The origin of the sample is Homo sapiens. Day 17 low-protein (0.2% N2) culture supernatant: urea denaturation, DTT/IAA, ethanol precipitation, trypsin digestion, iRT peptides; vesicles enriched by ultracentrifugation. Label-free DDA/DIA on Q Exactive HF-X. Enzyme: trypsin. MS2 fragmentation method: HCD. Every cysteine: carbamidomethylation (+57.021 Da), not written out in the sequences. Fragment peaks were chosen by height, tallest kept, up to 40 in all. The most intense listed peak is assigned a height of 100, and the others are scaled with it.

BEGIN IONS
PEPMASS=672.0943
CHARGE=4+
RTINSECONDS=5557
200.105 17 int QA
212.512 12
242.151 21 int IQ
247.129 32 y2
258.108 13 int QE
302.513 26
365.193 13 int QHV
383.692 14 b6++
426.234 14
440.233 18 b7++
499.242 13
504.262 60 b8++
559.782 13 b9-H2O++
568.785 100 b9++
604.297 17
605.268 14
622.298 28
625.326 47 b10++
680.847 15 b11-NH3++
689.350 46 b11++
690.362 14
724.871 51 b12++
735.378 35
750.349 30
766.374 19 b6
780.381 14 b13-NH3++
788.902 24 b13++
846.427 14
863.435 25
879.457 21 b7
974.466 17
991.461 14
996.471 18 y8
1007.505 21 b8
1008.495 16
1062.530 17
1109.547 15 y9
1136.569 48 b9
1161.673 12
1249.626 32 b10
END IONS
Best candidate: KLHEEEIQELQAQIQEQHVQID (0.90)
Mods: none; Calculated mass: 2684.3406 Da; Intensity explained: 68%; Backbone bonds with an ion: 10 of 21; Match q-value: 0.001; From protein: Vimentin (VIM, P08670); Protein positions: 236-257; Organism: Homo sapiens; Measured neutral mass: 2684.348 Da; Peptide ends: one end was not made by the enzyme